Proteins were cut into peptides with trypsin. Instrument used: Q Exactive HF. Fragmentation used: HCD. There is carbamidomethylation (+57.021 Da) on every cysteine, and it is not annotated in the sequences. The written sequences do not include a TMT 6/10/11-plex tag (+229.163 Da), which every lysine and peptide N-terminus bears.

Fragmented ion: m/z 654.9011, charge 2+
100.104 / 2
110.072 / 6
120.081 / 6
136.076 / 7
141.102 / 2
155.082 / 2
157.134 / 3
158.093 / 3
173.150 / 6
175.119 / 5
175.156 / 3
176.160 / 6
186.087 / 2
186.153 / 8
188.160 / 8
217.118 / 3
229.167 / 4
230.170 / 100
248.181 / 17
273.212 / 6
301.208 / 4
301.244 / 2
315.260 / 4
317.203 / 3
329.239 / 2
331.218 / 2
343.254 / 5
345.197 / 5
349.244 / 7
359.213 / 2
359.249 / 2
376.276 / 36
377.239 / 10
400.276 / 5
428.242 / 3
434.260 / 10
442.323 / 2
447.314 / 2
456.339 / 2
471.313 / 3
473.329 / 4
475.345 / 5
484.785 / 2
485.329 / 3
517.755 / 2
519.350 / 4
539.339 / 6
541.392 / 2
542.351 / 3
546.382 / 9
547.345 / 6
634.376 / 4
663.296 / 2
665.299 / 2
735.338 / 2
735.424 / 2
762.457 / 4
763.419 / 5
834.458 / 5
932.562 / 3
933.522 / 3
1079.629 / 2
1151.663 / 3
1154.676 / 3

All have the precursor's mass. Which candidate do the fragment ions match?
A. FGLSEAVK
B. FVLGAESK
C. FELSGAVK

Select A (FGLSEAVK).

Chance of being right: 99%
Explained peaks:
  120.081 immonium F
  230.170 whole tag
  349.244 a1
  359.249 y1-NH3
  376.276 y1
  377.239 b1
  434.260 b2
  475.345 y2
  519.350 a3
  546.382 y3
  547.345 b3
  634.376 b4
  735.424 a5
  762.457 y5
  763.419 b5
  834.458 b6
  932.562 y7
  933.522 b7